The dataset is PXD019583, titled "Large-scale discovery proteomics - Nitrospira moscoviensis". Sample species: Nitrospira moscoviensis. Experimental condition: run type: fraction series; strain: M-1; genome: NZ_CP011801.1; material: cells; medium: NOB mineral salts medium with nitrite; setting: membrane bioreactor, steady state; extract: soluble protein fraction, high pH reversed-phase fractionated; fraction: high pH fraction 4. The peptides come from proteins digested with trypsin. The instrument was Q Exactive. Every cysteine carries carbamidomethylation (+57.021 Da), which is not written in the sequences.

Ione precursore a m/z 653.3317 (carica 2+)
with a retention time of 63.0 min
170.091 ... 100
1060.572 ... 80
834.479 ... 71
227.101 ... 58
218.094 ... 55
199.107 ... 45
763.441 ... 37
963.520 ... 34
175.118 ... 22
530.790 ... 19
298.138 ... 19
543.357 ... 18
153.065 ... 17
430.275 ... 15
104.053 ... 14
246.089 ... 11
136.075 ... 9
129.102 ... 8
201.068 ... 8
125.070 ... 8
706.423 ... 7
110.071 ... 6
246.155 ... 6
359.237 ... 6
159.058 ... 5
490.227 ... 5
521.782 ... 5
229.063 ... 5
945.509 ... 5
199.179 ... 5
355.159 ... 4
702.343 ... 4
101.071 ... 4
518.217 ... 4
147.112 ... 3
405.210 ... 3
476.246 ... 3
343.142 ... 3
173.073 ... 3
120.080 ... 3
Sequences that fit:
  NMPEAGYLALAR [99%]
Modified residues: none
Elemental formula: C57H92N16O17S
Error: -4.5 ppm
Intensity explained: 75%
Order not fixed by the main ion series: N1-M2
Peaks accounted for: 175.118 [y1] | 246.155 [y2] | 359.237 [y3] | 430.275 [y4] | 543.357 [y5] | 706.423 [y6] | 763.441 [y7] | 834.479 [y8] | 963.520 [y9] | 1060.572 [y10] | 530.790 [y10^2] | 246.089 [b2] | 343.142 [b3] | 945.509 [y9-18] | 521.782 [y10-18^2] | 229.063 [b2-17] | 218.094 [a2] | 199.107 [internal-PE-28] | 227.101 [internal-PE] | 298.138 [internal-PEA] | 355.159 [internal-PEAG] | 405.210 [internal-AGYL] | 104.053 [imm M] | 136.075 [imm Y]